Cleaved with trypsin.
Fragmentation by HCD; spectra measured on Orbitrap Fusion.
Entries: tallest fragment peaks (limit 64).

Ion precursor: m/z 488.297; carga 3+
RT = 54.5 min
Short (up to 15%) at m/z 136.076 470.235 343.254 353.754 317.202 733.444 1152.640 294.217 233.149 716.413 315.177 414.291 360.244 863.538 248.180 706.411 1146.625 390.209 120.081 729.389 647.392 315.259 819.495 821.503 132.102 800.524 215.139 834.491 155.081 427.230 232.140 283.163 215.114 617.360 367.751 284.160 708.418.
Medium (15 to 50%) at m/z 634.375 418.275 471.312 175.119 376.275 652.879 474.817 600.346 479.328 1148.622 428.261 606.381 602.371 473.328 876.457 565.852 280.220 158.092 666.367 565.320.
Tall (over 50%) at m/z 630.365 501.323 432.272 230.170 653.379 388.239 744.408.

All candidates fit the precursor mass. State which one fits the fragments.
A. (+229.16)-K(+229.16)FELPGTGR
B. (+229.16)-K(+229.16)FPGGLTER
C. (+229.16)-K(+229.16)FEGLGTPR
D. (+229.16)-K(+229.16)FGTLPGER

Answer: A
b and y ion matches: 11 for A, 5 for B, 8 for C and 5 for D.

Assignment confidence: 99%
Labelled peaks:
- imm F, 120.08
- y1-NH3, 158.09
- y1, 175.12
- y2-NH3, 215.11
- cleaved tag, 230.17
- y2, 232.14
- b1^2+, 294.22
- y3-H2O, 315.18
- b2^2+, 367.75
- y4, 390.21
- b3^2+, 432.27
- y5-NH3, 470.24
- b6^2+, 565.85
- y6, 600.35
- y7, 729.39
- b3, 863.54
- y8, 876.46